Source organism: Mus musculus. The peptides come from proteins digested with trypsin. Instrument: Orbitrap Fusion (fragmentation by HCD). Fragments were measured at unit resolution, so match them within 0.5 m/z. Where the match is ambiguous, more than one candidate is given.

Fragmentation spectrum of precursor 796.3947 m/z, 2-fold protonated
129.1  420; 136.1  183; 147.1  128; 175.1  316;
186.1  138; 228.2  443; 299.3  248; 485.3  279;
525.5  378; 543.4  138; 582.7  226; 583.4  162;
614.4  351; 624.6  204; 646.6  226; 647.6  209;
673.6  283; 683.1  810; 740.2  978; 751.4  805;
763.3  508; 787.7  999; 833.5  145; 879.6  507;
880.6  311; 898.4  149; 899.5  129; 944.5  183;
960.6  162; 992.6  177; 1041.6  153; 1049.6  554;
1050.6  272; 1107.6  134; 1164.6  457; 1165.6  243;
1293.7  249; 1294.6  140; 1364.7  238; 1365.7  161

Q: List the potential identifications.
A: INAEDGLKHEYFR
ID confidence: near certain, 99%

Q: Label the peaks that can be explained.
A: 136.1 imm(Y) | 175.1 y1 | 228.2 b2 | 299.3 b3 | 485.3 y3 | 525.5 y8++ | 543.4 b5 | 614.4 y4 | 683.1 y11++ | 740.2 y12++ | 751.4 y5 | 787.7 p-H2O++ | 879.6 y6 | 880.6 y6 M+1 | 960.6 b9-H2O | 992.6 y7 | 1049.6 y8 | 1050.6 y8 M+1 | 1107.6 b10 | 1164.6 y9 | 1165.6 y9 M+1 | 1293.7 y10 | 1294.6 y10 M+1 | 1364.7 y11 | 1365.7 y11 M+1

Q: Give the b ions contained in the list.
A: b2, b3, b5 and b10.

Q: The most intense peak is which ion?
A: The ion p-H2O++ gives the peak at m/z 787.7; it corresponds to the whole peptide after loss of water.